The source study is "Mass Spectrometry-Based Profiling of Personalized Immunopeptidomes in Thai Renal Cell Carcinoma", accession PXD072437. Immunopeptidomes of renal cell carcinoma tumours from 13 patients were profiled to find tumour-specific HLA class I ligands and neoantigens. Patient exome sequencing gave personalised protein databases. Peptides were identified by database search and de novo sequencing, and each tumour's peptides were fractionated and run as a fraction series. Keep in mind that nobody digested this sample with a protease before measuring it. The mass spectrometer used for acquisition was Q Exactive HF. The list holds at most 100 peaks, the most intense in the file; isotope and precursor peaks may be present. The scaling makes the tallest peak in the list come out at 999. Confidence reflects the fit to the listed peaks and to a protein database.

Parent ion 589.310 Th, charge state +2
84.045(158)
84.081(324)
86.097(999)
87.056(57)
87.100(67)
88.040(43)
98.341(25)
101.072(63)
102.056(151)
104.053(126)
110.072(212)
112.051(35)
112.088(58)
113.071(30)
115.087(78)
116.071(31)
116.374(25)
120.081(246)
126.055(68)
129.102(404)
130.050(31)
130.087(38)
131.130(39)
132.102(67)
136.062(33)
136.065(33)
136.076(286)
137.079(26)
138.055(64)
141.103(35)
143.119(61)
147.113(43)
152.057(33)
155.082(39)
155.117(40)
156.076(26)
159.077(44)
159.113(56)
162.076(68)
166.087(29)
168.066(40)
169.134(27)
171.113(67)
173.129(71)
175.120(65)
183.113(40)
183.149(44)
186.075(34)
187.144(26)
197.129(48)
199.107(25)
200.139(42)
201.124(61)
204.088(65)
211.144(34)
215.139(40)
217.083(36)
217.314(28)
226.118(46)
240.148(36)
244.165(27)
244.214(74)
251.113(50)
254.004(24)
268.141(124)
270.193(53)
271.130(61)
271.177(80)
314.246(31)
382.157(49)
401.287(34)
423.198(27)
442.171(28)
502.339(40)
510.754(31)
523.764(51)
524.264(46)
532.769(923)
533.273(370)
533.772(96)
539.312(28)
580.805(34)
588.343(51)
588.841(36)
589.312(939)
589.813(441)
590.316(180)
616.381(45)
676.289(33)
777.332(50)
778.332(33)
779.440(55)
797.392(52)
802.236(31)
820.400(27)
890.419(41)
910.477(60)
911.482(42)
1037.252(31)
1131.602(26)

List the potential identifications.
(pyro)-QRMYNTLRL
Match confidence: confident
Not ruled out: none found

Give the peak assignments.
86.097 -> imm. L/I, 589.312 -> precursor++, 589.813 -> precursor++ 13C, 136.076 -> imm. Y, 590.316 -> precursor++ 13C2, 84.045 -> a1, 104.053 -> imm. M, 268.141 -> b2, 271.177 -> y2-NH3, 132.102 -> y1, 87.100 -> imm. L/I 13C, 101.072 -> imm. Q, 910.477 -> y7, 112.088 -> imm. R-NH3, 87.056 -> imm. N, 779.440 -> y6, 270.193 -> y2-H2O, 523.764 -> b8++, 777.332 -> b6, 251.113 -> b2-NH3, 382.157 -> b3-NH3, 524.264 -> b8++ 13C, 616.381 -> y5, 911.482 -> y7 13C, 890.419 -> b7, 502.339 -> y4, 240.148 -> a2, 401.287 -> y3, 580.805 -> precursor-NH3++, 676.289 -> b5, 778.332 -> b6 13C, 137.079 -> imm. Y 13C

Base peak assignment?
Ion imm. L/I is the peak at m/z 86.097: the immonium ion of leucine or isoleucine.

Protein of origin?
ATP-binding cassette sub-family F member 3 (ABCF3, Q9NUQ8), residues 66 to 74.